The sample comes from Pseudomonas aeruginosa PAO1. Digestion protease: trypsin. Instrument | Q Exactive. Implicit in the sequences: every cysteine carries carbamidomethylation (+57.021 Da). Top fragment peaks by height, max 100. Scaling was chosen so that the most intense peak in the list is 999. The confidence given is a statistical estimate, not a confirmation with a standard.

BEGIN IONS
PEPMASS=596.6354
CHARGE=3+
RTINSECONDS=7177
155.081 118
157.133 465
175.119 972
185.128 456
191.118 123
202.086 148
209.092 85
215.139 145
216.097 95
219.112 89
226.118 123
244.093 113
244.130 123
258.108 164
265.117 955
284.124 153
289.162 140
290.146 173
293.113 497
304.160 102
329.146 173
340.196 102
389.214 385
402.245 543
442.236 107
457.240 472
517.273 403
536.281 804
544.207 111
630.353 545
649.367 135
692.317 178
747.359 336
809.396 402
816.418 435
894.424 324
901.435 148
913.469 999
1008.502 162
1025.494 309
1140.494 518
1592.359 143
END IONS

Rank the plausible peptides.
1. AIQEAFSQPGELDINR	high

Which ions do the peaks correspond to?
155.08: internal PG, 157.13: a2, 175.12: y1, 185.13: b2, 191.12: internal AF-CO, 216.10: internal SQ, 219.11: internal AF, 226.12: internal QP, 258.11: internal QE, 284.12: internal PGE, 289.16: y2, 329.15: internal QEA, 402.25: y3, 457.24: y8 2+, 517.27: y4, 630.35: y5, 747.36: b7, 816.42: y7, 913.47: y8
Likely co-fragmented peptide: YEIDKDTDCLFVDR (3+, m/z 596.94): 290.15: y2, 293.11: b2, 389.21: y3, 536.28: y4, 649.37: y5, 809.40: y6, 1140.49: y9